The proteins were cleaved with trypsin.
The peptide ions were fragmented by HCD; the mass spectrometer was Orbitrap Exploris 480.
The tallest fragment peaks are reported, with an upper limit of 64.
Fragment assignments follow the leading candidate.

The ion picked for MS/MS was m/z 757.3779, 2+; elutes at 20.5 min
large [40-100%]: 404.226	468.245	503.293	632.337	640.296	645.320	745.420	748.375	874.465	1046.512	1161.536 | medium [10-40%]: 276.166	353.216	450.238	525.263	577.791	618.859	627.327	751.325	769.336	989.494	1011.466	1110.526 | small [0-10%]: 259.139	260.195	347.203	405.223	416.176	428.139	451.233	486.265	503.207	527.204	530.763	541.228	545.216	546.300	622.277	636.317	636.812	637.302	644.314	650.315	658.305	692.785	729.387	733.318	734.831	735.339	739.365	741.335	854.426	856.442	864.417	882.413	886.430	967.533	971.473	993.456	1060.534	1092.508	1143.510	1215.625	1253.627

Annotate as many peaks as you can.
| m/z | ion |
|---|---|
| 276.166 | y2 +TR |
| 347.203 | y3 +A |
| 404.226 | y4 +G |
| 503.293 | y5 +V |
| 632.337 | y6 +E |
| 745.420 | y7 +L |
| 874.465 | y8 +E |
| 989.494 | y9 +D |
| 1046.512 | y10 +G |
| 1161.536 | y11 +D |
| 645.320 | y12^2 +K |
| 353.216 | b3 +(-17.03)-QLK |
| 468.245 | b4 +D |
| 525.263 | b5 +G |
| 640.296 | b6 +D |
| 769.336 | b7 +E |
| 882.413 | b8 +L |
| 1011.466 | b9 +E |
| 1110.526 | b10 +V |
| 259.139 | y2-NH3 |
| 486.265 | y5-NH3 |
| 856.442 | y8-H2O |
| 971.473 | y9-H2O |
| 636.317 | y12-H2O^2 |
| 636.812 | y12-NH3^2 |
| 450.238 | b4-H2O |
| 622.277 | b6-H2O |
| 751.325 | b7-H2O |
| 864.417 | b8-H2O |
| 993.456 | b9-H2O |
| 1092.508 | b10-H2O |
| 854.426 | a8 |
| 748.375 | prec-H2O^2 |
| 416.176 | int(KDGD) |

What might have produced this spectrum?
(-17.03)-QLKDGDELEVGATR (99%)

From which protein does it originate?
FHA domain protein (MXAN_2464, Q1D9I9), residues 213 to 226.